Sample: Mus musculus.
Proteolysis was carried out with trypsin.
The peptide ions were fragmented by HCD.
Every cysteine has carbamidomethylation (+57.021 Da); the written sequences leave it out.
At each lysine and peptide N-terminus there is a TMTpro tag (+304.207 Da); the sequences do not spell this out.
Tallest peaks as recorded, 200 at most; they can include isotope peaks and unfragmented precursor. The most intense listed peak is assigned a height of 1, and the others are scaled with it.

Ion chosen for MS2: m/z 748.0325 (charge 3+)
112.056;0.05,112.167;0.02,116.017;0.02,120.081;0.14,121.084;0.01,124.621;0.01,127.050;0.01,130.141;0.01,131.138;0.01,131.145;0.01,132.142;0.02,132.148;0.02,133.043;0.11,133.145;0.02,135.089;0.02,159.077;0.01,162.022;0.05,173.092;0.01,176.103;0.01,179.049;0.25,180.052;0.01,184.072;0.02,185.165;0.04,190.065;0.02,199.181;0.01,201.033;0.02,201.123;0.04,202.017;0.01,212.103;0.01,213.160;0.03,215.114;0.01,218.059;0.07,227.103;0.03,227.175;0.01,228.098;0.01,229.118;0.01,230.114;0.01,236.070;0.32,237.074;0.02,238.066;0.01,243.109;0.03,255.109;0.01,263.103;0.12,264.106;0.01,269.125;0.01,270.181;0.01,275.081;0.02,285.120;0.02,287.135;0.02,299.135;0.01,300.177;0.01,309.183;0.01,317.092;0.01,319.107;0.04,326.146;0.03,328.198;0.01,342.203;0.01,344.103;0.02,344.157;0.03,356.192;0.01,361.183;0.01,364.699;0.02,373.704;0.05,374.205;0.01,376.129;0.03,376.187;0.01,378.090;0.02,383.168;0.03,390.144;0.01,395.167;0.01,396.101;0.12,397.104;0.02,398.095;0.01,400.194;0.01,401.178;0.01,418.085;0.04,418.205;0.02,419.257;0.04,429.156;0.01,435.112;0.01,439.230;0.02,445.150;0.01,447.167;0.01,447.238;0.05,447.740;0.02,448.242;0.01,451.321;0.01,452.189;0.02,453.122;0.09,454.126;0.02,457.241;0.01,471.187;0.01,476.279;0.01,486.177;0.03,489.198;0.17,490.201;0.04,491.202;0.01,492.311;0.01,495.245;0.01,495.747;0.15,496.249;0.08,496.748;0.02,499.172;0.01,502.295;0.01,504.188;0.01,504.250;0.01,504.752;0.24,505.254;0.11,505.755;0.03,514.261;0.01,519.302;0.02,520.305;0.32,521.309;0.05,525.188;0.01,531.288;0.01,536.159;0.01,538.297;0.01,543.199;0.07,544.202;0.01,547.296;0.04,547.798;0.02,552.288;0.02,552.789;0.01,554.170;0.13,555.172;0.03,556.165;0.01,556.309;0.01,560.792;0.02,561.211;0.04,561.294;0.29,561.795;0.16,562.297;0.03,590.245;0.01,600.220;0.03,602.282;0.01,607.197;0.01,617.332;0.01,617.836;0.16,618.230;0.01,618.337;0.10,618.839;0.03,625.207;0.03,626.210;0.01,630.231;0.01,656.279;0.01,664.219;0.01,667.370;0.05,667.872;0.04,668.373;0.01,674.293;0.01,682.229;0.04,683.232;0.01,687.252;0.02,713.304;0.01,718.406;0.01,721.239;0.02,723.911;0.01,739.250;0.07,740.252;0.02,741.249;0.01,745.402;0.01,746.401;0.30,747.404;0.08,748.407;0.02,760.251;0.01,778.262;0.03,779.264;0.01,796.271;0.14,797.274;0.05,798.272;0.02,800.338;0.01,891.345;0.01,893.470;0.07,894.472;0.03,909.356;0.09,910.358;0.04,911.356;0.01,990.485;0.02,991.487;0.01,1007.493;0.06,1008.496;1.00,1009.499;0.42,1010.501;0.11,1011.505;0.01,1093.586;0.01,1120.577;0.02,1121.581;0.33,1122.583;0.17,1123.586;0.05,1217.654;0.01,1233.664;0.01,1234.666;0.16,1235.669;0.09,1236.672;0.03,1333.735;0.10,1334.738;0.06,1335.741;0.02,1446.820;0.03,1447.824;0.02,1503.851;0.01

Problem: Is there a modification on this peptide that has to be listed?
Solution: Modifications to report: none.

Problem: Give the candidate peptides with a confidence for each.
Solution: NTPEFDILVIGGGATGCGC, 99%

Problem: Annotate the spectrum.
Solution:
imm. F	120.081
imm. F M+1	121.084
tag reporter	130.141
tag reporter	131.138
tag reporter	131.145
tag reporter	132.142
tag reporter	132.148
imm. C(cam)	133.043
tag reporter	133.145
internal TG	159.077
internal AT	173.092
y1	179.049
y1 M+1	180.052
internal LV-CO	185.165
internal IL-CO	199.181
internal DI-CO	201.123
internal GAT-H2O	212.103
internal LV	213.160
y2-H2O	218.059
internal PE	227.103
internal IL	227.175
internal DI	229.118
internal GAT	230.114
y2	236.070
y2 M+1	237.074
internal GGGA	243.109
internal FD	263.103
internal FD M+1	264.106
internal VIG	270.181
internal GCG	275.081
internal GGAT	287.135
internal TGC	319.107
internal DIL	342.203
internal TGCG	376.129
internal FDI	376.187
y3-H2O	378.090
internal ATGC	390.144
y3	396.101
y3 M+1	397.104
b1	419.257
y4-H2O	435.112
y4	453.122
y4 M+1	454.126
internal PEFD	489.198
internal PEFD M+1	490.201
internal PEFD M+2	491.202
a2	492.311
b2-H2O	502.295
b2	520.305
b2 M+1	521.309
y5-H2O	536.159
y5	554.170
y5 M+1	555.172
internal PEFDI	602.282
y6-H2O	607.197
y6	625.207
y6 M+1	626.210
y7-H2O	664.219
y7	682.229
y7 M+1	683.232
a4	718.406
y8-H2O	721.239
y8	739.250
y8 M+1	740.252
y8 M+2	741.249
b4	746.401
b4 M+1	747.404
b4 M+2	748.407
y9-H2O	778.262
y9-H2O M+1	779.264
y9	796.271
y9 M+1	797.274
y9 M+2	798.272
y10-H2O	891.345
b5	893.470
b5 M+1	894.472
y10	909.356
y10 M+1	910.358
y10 M+2	911.356
b6-H2O	990.485
b6-H2O M+1	991.487
b6	1008.496
b6 M+1	1009.499
b6 M+2	1010.501
b6 M+3	1011.505
a7	1093.586
b7	1121.581
b7 M+1	1122.583
b7 M+2	1123.586
b8	1234.666
b8 M+1	1235.669
b8 M+2	1236.672
b9	1333.735
b9 M+1	1334.738
b9 M+2	1335.741
b10	1446.820
b10 M+1	1447.824
b11	1503.851

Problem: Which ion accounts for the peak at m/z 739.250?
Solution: Peak at m/z 739.250, assigned y8: the last 8 residues (GGATGCGC), charge 1+.

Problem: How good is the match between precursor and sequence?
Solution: Compared with the calculated m/z (748.0316), the error amounts to +1.2 ppm.

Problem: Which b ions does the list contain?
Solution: b1, b2, b4, b5, b6, b7, b8, b9, b10 and b11.

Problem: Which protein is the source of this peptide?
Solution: Glycerol-3-phosphate dehydrogenase, mitochondrial (Gpd2, Q64521), residues 66 to 84.